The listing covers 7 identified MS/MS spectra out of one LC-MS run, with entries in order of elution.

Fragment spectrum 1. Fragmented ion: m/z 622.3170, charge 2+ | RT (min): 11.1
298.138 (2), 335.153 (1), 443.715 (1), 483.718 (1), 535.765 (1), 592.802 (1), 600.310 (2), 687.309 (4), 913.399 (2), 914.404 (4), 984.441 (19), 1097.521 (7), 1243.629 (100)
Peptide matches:
  ANRDETPEAIK	90%
PTMs: none
Formula: C51H86N16O20
Backbone bonds with an ion: 4 of 10
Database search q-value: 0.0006
From protein: DNA polymerase I (polA, A5FJH6)
Organism: Flavobacterium johnsoniae
Neutral mass: 1242.619 Da
Peak labels: {"298.138": "int(PEA)", "335.153": "b6-H2O 2+", "483.718": "b9-H2O 2+", "687.309": "b6", "913.399": "b8", "984.441": "b9", "1097.521": "b10", "1243.629": "precursor"}

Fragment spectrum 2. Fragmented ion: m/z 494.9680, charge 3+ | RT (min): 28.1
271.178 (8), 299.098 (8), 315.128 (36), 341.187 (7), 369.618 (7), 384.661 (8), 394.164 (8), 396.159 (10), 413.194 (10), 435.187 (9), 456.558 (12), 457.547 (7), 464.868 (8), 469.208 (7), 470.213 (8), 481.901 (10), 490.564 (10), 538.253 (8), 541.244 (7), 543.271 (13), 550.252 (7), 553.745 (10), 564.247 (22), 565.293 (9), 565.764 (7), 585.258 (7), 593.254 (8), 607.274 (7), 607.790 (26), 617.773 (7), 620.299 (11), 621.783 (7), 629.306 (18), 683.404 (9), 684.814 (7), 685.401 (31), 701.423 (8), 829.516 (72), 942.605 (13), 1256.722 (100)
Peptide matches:
  IIGQEIPKDTIKK	90%
PTMs: none
Formula: C67H119N17O20
Backbone bonds with an ion: 4 of 12
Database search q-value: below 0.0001
From protein: Phenylalanine--tRNA ligase beta subunit (pheT, A0A1M5SIL1)
Organism: Flavobacterium johnsoniae
Neutral mass: 1481.882 Da
Peak labels: {"315.128": "int(GQE)", "683.404": "int(PKDTIK)", "685.401": "y12 2+", "829.516": "y7", "942.605": "y8", "1256.722": "y11"}

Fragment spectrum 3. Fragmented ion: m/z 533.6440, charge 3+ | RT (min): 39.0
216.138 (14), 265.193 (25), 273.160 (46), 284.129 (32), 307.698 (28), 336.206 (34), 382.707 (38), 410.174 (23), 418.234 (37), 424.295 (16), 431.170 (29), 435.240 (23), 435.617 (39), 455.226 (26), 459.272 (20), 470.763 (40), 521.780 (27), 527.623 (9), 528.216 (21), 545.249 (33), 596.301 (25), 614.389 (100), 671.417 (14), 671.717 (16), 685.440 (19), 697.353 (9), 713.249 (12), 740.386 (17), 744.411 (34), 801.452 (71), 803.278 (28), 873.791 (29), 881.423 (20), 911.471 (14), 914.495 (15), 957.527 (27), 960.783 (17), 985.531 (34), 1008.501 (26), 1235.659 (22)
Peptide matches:
  IKTTLNQDAPVAISK	90%
PTMs: none
Formula: C70H123N19O23
Backbone bonds with an ion: 4 of 14
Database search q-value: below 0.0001
From protein: DNA mismatch repair protein MutS (mutS, A5FJ63)
Organism: Flavobacterium johnsoniae
Neutral mass: 1597.910 Da
Peak labels: {"216.138": "y2-H2O", "307.698": "y6 2+", "336.206": "b6 2+", "521.780": "y10 2+", "614.389": "y6", "671.417": "b6", "914.495": "b8", "985.531": "b9", "1235.659": "b12-NH3"}

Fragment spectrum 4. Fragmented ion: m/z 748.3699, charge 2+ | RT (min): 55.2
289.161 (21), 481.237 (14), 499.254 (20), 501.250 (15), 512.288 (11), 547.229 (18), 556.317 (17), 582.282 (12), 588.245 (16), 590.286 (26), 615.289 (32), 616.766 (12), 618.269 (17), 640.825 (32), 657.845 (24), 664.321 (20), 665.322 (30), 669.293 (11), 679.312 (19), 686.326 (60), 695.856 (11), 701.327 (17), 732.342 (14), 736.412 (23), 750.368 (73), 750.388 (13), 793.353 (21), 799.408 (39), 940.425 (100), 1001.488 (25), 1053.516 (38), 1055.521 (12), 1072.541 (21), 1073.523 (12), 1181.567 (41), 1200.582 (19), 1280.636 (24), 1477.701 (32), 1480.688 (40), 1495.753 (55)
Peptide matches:
  SQVQLFEVESDSK	99%
PTMs: none
Formula: C64H102N16O25
Backbone bonds with an ion: 6 of 12
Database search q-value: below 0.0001
From protein: Glyoxalase (SAMN05444388_110141, A0A1M5SUF9)
Organism: Flavobacterium johnsoniae
Neutral mass: 1494.725 Da
Peak labels: {"547.229": "y5-H2O", "556.317": "b5", "582.282": "y10-H2O 2+", "640.825": "y11 2+", "664.321": "y6", "695.856": "y12-H2O 2+", "793.353": "y7", "940.425": "y8", "1053.516": "y9", "1181.567": "y10", "1280.636": "y11"}

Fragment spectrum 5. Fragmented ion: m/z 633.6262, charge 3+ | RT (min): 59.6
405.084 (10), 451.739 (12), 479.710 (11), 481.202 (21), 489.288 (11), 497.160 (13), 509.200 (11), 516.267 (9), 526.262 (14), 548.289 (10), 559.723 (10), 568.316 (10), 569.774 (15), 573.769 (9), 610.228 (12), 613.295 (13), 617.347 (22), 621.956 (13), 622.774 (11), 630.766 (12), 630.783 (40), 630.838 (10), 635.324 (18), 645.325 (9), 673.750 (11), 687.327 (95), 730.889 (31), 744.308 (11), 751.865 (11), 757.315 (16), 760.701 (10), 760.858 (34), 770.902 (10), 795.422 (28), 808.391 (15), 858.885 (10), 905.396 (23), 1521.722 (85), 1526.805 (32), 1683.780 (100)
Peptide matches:
  TNYFIDDEHFINQSR	90%
PTMs: none
Formula: C84H119N23O28
Backbone bonds with an ion: 5 of 14
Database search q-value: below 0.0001
From protein: Outer membrane receptor proteins, mostly Fe transport (SAMN05444388_102258, A0A1M5IUG1)
Organism: Flavobacterium johnsoniae
Neutral mass: 1897.857 Da
Peak labels: {"509.200": "b4-NH3", "559.723": "b9-NH3 2+", "617.347": "y5", "630.783": "y10 2+", "687.327": "y11 2+", "751.865": "y12-H2O 2+", "760.858": "y12 2+", "1683.780": "y13"}

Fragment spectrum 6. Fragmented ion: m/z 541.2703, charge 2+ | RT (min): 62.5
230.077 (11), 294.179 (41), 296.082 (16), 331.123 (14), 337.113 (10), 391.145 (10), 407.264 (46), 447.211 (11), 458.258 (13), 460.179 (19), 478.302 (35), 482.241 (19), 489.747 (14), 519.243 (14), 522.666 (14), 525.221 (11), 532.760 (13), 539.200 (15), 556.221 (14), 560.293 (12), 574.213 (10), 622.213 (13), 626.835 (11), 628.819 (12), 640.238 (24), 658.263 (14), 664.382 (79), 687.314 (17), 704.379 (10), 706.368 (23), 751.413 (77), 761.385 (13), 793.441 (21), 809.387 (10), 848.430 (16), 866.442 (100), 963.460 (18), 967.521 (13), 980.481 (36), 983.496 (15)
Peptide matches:
  TNDSWAIFK	99%
PTMs: none
Formula: C50H72N12O15
Backbone bonds with an ion: 7 of 8
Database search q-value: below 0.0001
Neutral mass: 1080.526 Da
Peak labels: {"230.077": "int(ND)", "294.179": "y2", "331.123": "b3", "407.264": "y3", "460.179": "int(DSWA)", "478.302": "y4", "532.760": "precursor-NH3 2+", "664.382": "y5", "751.413": "y6", "848.430": "y7-H2O", "866.442": "y7", "963.460": "y8-NH3", "980.481": "y8"}

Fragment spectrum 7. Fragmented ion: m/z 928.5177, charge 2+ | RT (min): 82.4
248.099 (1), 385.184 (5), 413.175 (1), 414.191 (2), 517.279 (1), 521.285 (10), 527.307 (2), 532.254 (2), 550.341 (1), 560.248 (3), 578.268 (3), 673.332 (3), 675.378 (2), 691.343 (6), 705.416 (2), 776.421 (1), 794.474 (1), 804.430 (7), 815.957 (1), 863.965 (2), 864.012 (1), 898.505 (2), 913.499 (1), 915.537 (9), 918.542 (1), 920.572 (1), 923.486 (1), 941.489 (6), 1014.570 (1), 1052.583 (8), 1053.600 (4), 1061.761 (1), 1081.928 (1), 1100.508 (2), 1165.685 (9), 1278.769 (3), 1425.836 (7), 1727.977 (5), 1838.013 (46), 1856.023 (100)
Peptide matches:
  EPGFFLLHPLAIAAFGR	90%
PTMs: none
Formula: C91H134N22O20
Backbone bonds with an ion: 7 of 16
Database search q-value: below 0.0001
Neutral mass: 1855.021 Da
Peak labels: {"413.175": "b4-H2O", "521.285": "y5", "560.248": "b5-H2O", "578.268": "b5", "673.332": "b6-H2O", "691.343": "b6", "705.416": "y7", "804.430": "b7", "898.505": "y9-NH3", "913.499": "a8", "915.537": "y9", "923.486": "b8-H2O", "941.489": "b8", "1052.583": "y10", "1165.685": "y11", "1278.769": "y12", "1425.836": "y13", "1856.023": "precursor"}

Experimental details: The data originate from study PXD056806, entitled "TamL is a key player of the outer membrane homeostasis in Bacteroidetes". Source organism: Flavobacterium johnsoniae. Sample details: medium: CYE medium. The sample was digested using trypsin. Data acquired on timsTOF Pro.